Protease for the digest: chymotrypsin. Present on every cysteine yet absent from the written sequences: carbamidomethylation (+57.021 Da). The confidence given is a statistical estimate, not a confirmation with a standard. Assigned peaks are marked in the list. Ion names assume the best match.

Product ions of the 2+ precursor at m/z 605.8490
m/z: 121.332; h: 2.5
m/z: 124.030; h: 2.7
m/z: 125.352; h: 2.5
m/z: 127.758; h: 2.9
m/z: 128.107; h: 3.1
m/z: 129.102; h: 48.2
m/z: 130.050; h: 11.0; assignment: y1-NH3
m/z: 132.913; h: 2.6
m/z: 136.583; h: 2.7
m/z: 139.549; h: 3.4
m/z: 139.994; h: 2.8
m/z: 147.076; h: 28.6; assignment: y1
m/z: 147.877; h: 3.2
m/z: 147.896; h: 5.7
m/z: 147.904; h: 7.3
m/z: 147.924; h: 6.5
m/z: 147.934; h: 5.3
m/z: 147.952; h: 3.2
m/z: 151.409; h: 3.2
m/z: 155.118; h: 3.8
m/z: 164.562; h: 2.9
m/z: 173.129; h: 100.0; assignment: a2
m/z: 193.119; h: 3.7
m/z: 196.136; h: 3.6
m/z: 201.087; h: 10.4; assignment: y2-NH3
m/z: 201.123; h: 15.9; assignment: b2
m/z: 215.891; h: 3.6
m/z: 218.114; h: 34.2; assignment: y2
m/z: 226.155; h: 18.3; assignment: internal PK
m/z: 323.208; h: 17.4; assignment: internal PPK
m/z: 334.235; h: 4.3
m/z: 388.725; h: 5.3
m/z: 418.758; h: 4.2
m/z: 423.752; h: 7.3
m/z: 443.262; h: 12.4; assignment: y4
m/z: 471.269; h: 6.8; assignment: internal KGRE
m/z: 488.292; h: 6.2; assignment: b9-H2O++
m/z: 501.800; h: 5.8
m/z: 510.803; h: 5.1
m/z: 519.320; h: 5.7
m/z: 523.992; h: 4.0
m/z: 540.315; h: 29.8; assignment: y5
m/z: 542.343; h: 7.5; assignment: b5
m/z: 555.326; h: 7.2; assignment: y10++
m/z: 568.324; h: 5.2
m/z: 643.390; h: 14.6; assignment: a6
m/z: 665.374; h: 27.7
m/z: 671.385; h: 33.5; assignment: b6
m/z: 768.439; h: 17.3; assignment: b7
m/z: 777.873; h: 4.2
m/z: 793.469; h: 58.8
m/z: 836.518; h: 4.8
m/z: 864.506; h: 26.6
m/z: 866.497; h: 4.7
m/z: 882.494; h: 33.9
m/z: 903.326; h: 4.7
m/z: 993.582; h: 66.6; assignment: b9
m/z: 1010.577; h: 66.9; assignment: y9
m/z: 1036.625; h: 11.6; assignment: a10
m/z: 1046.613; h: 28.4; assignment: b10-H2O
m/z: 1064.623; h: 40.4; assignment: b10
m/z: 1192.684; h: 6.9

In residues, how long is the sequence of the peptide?
Its length is 11 residues.

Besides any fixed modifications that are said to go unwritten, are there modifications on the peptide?
No, none.

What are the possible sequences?
TVKGREPPKAQ, probability 99%

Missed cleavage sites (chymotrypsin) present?
The peptide contains none.

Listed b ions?
b2, b5, b6, b7, b9 and b10.

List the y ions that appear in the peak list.
y1, y2, y4, y5, y9 and y10.

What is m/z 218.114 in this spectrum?
That peak, m/z 218.114, is y2: the last 2 residues (AQ), charge 1+.